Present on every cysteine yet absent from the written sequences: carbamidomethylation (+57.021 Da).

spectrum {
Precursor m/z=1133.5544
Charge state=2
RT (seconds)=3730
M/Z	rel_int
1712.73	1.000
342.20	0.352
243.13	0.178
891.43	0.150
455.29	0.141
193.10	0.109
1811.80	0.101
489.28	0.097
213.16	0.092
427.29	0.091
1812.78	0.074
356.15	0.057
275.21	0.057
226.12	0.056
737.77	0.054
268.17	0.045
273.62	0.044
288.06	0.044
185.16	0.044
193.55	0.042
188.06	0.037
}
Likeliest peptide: LEVLVPEEYMGDVMGDINSR, 0.90
Modified residues: none | Formula: C97H156N24O34S2 | Error: +12.6 ppm | Share of listed intensity explained: 80% | Cleavages seen: 6 of 19 | Species: Pseudoramibacter alactolyticus | Stretches of unproven order: L1-E2, P6-D12, V13-D16, I17-R20
Peak identities: 185.16: internal-VL-CO, 213.16: internal-VL, 243.13: b2, 342.20: b3, 356.15: internal-PEE, 427.29: a4, 455.29: b4, 489.28: y4, 891.43: y8, 1712.73: y15, 1811.80: y16

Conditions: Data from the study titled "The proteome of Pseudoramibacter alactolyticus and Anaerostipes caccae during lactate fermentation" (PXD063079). Organisms in this study: Anaerostipes caccae and Pseudoramibacter alactolyticus. The digestion used trypsin. How were the spectra acquired? On Q Exactive, using HCD.